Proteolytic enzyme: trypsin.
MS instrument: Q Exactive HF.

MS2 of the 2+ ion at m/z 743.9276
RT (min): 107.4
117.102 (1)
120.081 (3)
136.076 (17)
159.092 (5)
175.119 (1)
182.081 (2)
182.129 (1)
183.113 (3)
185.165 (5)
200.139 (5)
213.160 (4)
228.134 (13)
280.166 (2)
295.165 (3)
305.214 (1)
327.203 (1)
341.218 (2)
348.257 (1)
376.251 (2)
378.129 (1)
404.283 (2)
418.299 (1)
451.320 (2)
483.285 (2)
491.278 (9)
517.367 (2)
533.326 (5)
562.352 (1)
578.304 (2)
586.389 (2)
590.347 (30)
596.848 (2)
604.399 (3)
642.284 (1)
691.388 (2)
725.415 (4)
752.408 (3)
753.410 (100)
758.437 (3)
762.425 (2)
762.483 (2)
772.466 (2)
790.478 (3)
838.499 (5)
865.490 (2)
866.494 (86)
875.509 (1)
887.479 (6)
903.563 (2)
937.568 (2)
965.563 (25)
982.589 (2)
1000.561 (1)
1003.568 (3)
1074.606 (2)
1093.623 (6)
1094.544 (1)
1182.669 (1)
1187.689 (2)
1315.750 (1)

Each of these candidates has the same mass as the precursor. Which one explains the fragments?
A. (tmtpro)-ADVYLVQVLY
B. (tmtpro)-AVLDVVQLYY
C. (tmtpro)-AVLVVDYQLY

A - (tmtpro)-ADVYLVQVLY.

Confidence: 0.99
Peak labels: immonium Y at 136.08; y1 at 182.08; int. LV-CO at 185.17; int. VQ-CO at 200.14; int. LV at 213.16; int. VQ at 228.13; y2 at 295.17; cleaved tag at 305.21; int. VQV at 327.20; int. LVQ at 341.22; a1 at 348.26; b1 at 376.25; b2 at 491.28; a3 at 562.35; b3 at 590.35; a4 at 725.42; b4 at 753.41; a5 at 838.50; b5 at 866.49; a6 at 937.57; b6 at 965.56; b7 at 1093.62